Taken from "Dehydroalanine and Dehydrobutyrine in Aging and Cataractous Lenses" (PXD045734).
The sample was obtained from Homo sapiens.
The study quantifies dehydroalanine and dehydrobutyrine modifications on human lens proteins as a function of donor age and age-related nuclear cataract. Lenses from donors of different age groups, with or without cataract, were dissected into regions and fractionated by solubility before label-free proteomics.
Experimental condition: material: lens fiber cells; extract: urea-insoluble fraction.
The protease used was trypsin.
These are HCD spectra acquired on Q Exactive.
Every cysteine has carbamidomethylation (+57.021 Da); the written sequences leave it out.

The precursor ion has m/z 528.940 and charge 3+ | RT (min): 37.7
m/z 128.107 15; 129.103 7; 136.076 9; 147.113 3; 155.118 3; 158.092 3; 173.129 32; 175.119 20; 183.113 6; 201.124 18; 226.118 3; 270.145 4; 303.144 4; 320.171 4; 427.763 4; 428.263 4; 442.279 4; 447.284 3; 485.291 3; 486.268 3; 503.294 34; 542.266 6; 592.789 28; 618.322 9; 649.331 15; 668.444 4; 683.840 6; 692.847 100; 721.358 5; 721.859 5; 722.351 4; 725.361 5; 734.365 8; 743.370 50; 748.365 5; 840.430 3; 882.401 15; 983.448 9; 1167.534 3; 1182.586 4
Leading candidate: VTSLTACLVDQSLR + a sodium ion in place of a proton (+21.982 Da) (site open)
ID confidence: probable
Protein match: Thy-1 membrane glycoprotein (THY1, P04216); Position in protein: 22-35; Precursor neutral mass: 1583.798 Da
Ion assignments:
158.092 y1-NH3+
173.129 a2+
175.119 y1+
183.113 b2-H2O+
201.124 b2+
270.145 b3-H2O+
486.268 y4-NH3+
503.294 y4+
542.266 y9++
592.789 y10++
649.331 y11++
683.840 y12-H2O++
692.847 y12++
721.358 y6-H2O+
722.351 y6-NH3+
734.365 y13-H2O++
743.370 y13++